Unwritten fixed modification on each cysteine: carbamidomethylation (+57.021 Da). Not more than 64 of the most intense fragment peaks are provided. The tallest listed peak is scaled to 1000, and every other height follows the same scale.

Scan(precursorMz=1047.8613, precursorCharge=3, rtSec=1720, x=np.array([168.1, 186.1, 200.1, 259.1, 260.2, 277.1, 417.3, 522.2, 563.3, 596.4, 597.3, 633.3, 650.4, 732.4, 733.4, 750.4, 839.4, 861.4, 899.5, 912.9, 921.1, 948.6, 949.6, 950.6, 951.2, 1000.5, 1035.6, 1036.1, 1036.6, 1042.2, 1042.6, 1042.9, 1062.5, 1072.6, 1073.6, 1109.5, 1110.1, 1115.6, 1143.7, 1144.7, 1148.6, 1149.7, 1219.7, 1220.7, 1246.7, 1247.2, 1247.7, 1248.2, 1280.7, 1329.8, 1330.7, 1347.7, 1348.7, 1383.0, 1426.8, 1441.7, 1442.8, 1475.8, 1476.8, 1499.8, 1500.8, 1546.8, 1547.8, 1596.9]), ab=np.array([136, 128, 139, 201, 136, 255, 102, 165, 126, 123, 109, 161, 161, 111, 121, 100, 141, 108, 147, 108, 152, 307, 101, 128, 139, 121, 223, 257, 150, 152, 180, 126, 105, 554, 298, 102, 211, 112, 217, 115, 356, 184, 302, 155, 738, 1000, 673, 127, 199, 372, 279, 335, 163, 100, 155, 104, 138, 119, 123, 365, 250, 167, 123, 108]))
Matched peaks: 733.4 = y6+, 1072.6 = y9+, 1143.7 = y10+, 1280.7 = y11+, 1596.9 = y14+, 1062.5 = y19++, 1246.7 = y23++, 950.6 = y26+++, 522.2 = b4+, 650.4 = b5+, 1347.7 = b12+, 1035.6 = b19++, 1148.6 = b21++, 1441.7 = b26++, 633.3 = b5-NH3+, 1042.2 = precursor-H2O+++, 1073.6 = y9+ iso1, 1144.7 = y10+ iso1, 1348.7 = b12+ iso1
Best candidate: YEDNKPTGIETVVVSTQHAPEISQEEIK
P(correct): 90%
Alternatives: nothing close
Molecular formula: C136H217N35O50 | Theoretical neutral mass: 3140.5514 Da | Intensity explained: 33% | Bond coverage: 12 of 27 | Taxon: Nitrosopumilus maritimus | Precursor neutral mass: 3140.562 Da | Order not shown by the fragments: Y1-E2, D3-N4, P6-I9, E10-V12, S15-Q17, P20-E21, S23-E26, I27-K28

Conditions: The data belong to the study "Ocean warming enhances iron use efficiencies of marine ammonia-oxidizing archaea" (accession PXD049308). Biological source: Nitrosopumilus maritimus SCM1. For digestion, trypsin was used. The experiment used Orbitrap Fusion as its mass spectrometer. The fragment scans are low resolution (about ±0.5 m/z).